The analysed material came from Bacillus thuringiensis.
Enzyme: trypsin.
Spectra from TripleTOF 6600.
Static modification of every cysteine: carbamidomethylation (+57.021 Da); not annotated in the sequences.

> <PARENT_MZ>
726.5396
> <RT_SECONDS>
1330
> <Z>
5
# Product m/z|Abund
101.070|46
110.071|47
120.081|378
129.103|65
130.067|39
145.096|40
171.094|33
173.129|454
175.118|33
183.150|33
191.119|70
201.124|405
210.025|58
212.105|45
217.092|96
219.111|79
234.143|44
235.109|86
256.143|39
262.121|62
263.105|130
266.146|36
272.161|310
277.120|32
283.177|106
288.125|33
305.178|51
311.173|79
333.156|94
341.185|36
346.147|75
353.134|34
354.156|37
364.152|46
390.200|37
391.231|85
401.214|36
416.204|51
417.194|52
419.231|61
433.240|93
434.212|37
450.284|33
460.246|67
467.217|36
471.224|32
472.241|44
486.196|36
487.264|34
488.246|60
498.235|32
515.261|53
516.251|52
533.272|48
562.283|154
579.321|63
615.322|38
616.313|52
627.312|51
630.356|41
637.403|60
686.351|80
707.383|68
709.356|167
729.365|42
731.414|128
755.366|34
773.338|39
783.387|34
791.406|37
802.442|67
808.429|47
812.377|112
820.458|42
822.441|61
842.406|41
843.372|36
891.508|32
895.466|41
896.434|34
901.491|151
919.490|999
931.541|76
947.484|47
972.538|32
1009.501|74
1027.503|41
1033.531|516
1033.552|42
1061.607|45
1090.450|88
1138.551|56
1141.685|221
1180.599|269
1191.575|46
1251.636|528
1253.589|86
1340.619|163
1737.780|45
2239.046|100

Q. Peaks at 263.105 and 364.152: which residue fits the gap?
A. Measured gap 101.047 versus residue mass 101.048: a match to threonine (T).

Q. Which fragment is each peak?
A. y1 175.118, y3 450.284, y4 579.321, y5 707.383, y6 808.429, y7 895.466, y8 1009.501, y9 1138.551, y10 1253.589, y11 1340.619, y13^2 812.377, y14 1737.780, y18 2239.046, y25^3 1027.503, b2 263.105, b3 364.152, y6-NH3 791.406, a2 235.109, immonium Q 101.070, immonium H 110.071, immonium F 120.081

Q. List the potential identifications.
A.
* FDTANSQFTQHLPEFKNPWSDENSTQEFKR | 0.99

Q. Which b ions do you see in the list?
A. b2 and b3.

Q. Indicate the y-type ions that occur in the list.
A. y1, y3, y4, y5, y6, y7, y8, y9, y10, y11, y13, y14, y18 and y25.

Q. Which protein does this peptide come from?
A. Pesticidal crystal protein Cry5Ba (cry5Ba, Q45712), residues 197 to 226 (other genes whose proteins hold it: 1).

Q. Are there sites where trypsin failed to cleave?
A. The count is 2, after K16 and K29.